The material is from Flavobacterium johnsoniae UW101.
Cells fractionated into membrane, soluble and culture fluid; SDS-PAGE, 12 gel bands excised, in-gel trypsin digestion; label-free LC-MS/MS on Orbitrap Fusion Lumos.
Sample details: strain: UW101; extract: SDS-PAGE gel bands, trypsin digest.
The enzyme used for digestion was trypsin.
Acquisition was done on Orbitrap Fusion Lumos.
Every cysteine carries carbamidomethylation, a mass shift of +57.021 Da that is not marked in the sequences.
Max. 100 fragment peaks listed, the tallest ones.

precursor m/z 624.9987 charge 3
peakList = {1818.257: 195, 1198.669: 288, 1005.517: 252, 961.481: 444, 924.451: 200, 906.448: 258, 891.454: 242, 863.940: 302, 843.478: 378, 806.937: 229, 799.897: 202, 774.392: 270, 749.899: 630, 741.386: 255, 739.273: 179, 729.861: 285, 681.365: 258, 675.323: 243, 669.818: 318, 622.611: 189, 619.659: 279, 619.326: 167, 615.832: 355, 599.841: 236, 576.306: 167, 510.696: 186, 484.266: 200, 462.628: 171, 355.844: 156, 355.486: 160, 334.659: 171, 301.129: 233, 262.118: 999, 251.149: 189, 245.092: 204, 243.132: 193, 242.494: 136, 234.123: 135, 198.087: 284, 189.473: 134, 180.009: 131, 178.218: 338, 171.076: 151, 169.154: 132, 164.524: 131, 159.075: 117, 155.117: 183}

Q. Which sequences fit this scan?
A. FNIHYVQQGNHFLKK (0.99)

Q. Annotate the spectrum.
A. 234.123 [a(2)] | 245.092 [b(2)-NH3] | 251.149 [internal IH] | 262.118 [b(2)] | 301.129 [internal HY] | 599.841 [y(10)²⁺] | 619.326 [p-NH3³⁺] | 619.659 [p-NH3³⁺+i] | 669.818 [b(11)²⁺] | 675.323 [b(5)] | 681.365 [y(11)²⁺] | 741.386 [y(12)-NH3²⁺] | 749.899 [y(12)²⁺] | 774.392 [b(6)] | 799.897 [b(13)²⁺] | 843.478 [y(7)] | 863.940 [b(14)²⁺] | 1198.669 [y(10)]